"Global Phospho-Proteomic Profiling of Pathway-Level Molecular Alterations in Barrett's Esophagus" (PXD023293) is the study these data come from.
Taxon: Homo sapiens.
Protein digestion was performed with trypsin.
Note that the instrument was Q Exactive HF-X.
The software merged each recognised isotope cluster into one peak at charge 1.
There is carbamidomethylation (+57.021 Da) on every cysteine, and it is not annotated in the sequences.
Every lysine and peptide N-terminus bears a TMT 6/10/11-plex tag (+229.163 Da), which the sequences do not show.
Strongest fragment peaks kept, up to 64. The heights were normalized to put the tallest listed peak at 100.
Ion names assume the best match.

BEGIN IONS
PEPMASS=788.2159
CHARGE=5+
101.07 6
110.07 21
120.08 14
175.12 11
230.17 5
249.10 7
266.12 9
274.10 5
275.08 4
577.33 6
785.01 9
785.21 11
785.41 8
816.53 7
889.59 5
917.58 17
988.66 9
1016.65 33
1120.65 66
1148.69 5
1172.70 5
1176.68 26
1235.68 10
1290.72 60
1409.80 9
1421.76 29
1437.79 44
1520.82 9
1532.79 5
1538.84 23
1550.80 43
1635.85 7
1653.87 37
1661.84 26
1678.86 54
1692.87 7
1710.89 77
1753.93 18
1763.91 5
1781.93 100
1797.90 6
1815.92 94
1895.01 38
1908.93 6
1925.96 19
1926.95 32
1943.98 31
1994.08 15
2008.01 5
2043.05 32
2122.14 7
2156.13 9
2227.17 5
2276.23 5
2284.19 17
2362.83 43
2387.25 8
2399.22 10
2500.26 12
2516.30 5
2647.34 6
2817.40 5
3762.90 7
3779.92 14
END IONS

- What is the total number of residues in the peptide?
  28 residues in total.

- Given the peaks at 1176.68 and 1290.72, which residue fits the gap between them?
  A gap of 114.04 fits asparagine (N), residue mass 114.04.

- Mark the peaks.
  175.12 [y1], 577.33 [y5], 1120.65 [y8], 1235.68 [y9], 1421.76 [y10], 1550.80 [y11], 1678.86 [y12], 1815.92 [y13], 1943.98 [y14], 2043.05 [y15], 2156.13 [y16], 2227.17 [y17], 2284.19 [y18], 2399.22 [y19], 2500.26 [y20], 2647.34 [y21], 816.53 [b3], 917.58 [b4], 1016.65 [b5], 1176.68 [b6], 1290.72 [b7], 1437.79 [b8], 1538.84 [b9], 1653.87 [b10], 1710.89 [b11], 1781.93 [b12], 1895.01 [b13], 1994.08 [b14], 2122.14 [b15], 2387.25 [b17], 2516.30 [b18], 2817.40 [b20], 1532.79 [y11-H2O], 1661.84 [y12-NH3], 1797.90 [y13-H2O], 1925.96 [y14-H2O], 1926.95 [y14-NH3], 1520.82 [b9-H2O], 1635.85 [b10-H2O], 1692.87 [b11-H2O], 1763.91 [b12-H2O], 889.59 [a4], 988.66 [a5], 1148.69 [a6], 1409.80 [a8], 1753.93 [a12], 266.12 [internal QH], 274.10 [internal TDG], 275.08 [internal CN], 101.07 [Imm-Q], 110.07 [Imm-H], 120.08 [Imm-F], 230.17 [intact tag]

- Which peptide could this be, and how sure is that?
  KTQTVCNFTDGALVQHQEWDGKESTITR, confident, 99%

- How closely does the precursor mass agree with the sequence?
  The theoretical m/z is 788.2154, which gives an error of +0.6 ppm.